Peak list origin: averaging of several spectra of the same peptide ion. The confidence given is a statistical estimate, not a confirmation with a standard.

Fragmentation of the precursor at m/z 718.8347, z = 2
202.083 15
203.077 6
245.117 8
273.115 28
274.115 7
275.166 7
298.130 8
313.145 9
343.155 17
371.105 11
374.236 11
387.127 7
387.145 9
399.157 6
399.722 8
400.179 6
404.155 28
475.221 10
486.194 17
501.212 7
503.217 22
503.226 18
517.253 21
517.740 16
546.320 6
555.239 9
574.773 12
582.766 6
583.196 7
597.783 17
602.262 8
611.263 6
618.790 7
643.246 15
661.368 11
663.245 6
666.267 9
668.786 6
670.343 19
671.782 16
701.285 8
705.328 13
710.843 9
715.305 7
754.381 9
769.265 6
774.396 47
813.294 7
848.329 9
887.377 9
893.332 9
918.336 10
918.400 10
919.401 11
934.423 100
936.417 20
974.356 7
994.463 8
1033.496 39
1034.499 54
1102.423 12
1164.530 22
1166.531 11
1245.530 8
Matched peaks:
275.166  y2
374.236  y3
546.320  y5
774.396  y8
934.423  y9
1033.496  y10
517.253  y10++
1164.530  y11
582.766  y11++
202.083  b2
273.115  b3
404.155  b4
503.226  b5
663.245  b6
387.127  b4-NH3
486.194  b5-NH3
245.117  a3
475.221  a5
274.115  b3 13C
First choice: NSAMVC[+57.0215]GGNATVQK (0.99)
Monoisotopic mass: 1435.6548 Da
Matched intensity: 44%
Bonds covered: 8 of 13

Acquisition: The origin of the sample is Zea mays. Fragmentation technique: CID.